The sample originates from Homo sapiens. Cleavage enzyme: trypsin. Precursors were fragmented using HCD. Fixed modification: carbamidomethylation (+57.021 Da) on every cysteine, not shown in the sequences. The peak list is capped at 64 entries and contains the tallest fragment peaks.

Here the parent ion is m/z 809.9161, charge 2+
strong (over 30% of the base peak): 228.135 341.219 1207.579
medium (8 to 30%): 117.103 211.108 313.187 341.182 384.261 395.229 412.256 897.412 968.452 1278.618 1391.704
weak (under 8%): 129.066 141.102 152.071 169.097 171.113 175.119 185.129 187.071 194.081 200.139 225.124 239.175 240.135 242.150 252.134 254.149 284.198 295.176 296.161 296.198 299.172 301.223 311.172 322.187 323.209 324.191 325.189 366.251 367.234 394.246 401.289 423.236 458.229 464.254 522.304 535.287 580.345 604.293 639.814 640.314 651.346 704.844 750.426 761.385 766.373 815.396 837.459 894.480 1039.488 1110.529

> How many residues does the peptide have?
15 residues long.

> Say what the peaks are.
int(AP-CO) at 141.102 | int(AP) at 169.097 | y1 at 175.119 | int(LA) at 185.129 | a2 at 200.139 | b2-NH3 at 211.108 | b2 at 228.135 | int(APA) at 240.135 | int(QL) at 242.150 | int(APAA) at 311.172 | int(QLA) at 313.187 | y2 at 322.187 | b3-H2O at 323.209 | b3-NH3 at 324.191 | b3 at 341.219 | a4 at 384.261 | b4-H2O at 394.246 | b4-NH3 at 395.229 | b4 at 412.256 | y3 at 423.236 | y4 at 522.304 | b6 at 580.345 | y11++ at 604.293 | y12++ at 639.814 | y12++ 13C at 640.314 | y5 at 651.346 | y6 at 766.373 | y7 at 897.412 | y8 at 968.452 | y9 at 1039.488 | y10 at 1110.529 | y11 at 1207.579 | y12 at 1278.618 | y13 at 1391.704

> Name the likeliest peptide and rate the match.
VQLAPAAAMDEVTFR
Match confidence: 0.99
Could also be: -

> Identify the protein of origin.
Methyltransferase-like protein 22 (METTL22, Q9BUU2), residues 2 to 16.